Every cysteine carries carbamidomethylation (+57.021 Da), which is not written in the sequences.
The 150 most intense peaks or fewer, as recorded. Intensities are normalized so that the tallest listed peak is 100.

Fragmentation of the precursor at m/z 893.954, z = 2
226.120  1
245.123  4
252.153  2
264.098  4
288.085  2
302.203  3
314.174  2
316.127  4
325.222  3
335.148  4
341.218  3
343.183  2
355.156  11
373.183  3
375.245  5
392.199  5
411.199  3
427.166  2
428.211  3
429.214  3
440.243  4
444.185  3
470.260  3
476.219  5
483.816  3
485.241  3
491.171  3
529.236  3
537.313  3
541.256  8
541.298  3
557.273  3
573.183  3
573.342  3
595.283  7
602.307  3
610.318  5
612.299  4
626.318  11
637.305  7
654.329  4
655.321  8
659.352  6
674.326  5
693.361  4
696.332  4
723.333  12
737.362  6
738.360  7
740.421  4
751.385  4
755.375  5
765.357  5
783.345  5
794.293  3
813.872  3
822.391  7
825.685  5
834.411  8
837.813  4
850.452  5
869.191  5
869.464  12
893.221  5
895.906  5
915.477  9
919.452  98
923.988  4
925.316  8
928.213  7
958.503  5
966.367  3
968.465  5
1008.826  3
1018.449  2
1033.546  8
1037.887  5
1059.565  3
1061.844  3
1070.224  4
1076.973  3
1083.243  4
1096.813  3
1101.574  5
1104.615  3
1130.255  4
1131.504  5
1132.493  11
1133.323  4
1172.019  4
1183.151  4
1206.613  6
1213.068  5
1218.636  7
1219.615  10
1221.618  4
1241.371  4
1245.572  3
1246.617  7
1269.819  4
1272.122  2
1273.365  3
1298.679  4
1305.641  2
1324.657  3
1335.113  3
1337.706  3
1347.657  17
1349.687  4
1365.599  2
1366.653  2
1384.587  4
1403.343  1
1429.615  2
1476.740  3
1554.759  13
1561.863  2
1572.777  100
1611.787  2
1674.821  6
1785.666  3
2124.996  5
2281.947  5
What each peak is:
- 693.361: y5
- 822.391: y6 +E
- 919.452: y7 +P
- 1218.636: y9 +WL
- 1347.657: y10 +E
- 674.326: y10^2+
- 738.360: y11^2+ +Q
- 1572.777: y12 +P
- 440.243: b4
- 755.375: b6 +EW
- 1554.759: y12-H2O
- 737.362: b6-H2O
- 850.452: b7-H2O
- 411.199: EWL-H2O internal
- 429.214: EWL internal
- 444.185: QEW internal
- 557.273: QEWL internal
- 654.329: PQEWL internal
Peptide: LTPQEWLPEEFLER (prob. 0.99)
Monoisotopic mass: 1785.8938 Da
Explained intensity: 39%
Bond coverage: 8 of 13
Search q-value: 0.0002
Source protein: Pyridine nucleotide-disulfide oxidoreductase domain-containing protein 2 (PYROXD2, Q8N2H3)
Position in protein: 351-364
Organism: Homo sapiens

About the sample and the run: The biological source of the sample is Homo sapiens. enzyme=trypsin. Measured on timsTOF Pro. Multiply charged fragments may be listed at their singly charged m/z, since the data were charge-deconvoluted.